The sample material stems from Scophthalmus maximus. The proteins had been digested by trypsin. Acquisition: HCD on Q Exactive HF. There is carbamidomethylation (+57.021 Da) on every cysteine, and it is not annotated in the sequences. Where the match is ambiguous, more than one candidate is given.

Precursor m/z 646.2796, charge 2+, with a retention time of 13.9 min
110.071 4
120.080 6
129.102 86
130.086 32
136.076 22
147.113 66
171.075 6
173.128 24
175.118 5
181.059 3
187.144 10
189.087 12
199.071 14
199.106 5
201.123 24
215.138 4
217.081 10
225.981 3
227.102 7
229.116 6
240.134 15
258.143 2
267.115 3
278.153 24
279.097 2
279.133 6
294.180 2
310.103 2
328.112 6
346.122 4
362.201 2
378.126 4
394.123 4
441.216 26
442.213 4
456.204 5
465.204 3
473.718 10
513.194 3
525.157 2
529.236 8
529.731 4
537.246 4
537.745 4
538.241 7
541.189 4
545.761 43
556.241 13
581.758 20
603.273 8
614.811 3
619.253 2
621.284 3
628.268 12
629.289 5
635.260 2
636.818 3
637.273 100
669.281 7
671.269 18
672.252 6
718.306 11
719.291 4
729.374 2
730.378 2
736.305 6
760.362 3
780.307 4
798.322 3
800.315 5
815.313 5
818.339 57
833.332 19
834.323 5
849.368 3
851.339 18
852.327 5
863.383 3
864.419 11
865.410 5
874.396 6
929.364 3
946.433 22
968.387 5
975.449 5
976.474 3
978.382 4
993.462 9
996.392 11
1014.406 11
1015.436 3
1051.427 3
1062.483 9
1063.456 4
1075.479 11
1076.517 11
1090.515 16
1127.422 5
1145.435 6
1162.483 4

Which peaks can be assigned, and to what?
- 147.113: y1 +K
- 278.153: y2 +M
- 441.216: y3 +Y
- 556.241: y4 +D
- 671.269: y5 +D
- 818.339: y6 +F
- 946.433: y7 +K
- 473.718: y7^2+
- 1075.479: y8 +E
- 538.241: y8^2+
- 581.758: y9^2+ +S
- 217.081: b2 +ES
- 346.122: b3 +E
- 621.284: b5 +KF
- 736.305: b6 +D
- 851.339: b7 +D
- 1014.406: b8 +Y
- 1145.435: b9 +M
- 129.102: y1-H2O
- 130.086: y1-NH3
- 465.204: y7-NH3^2+
- 529.236: y8-H2O^2+
- 529.731: y8-NH3^2+
- 199.071: b2-H2O
- 328.112: b3-H2O
- 456.204: b4-H2O
- 603.273: b5-H2O
- 718.306: b6-H2O
- 719.291: b6-NH3
- 833.332: b7-H2O
- 834.323: b7-NH3
- 996.392: b8-H2O
- 1127.422: b9-H2O
- 189.087: a2
- 637.273: precursor-H2O^2+
- 240.134: internal EK-H2O
- 258.143: internal EK
- 279.097: internal DY
- 378.126: internal FDD
- 394.123: internal DDY
- 541.189: internal FDDY
- 120.080: Imm-F
- 136.076: Imm-Y

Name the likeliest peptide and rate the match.
#1 ESEKFDDYMK, 0.99

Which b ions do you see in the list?
b2, b3, b5, b6, b7, b8 and b9.

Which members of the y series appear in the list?
y1, y2, y3, y4, y5, y6, y7, y8 and y9.

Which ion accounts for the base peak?
At m/z 637.273: precursor-H2O^2+, corresponding to the whole peptide after loss of water.

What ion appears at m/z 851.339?
Ion: b7. m/z: 851.339. Corresponds to the first 7 residues (ESEKFDD), charge 1+.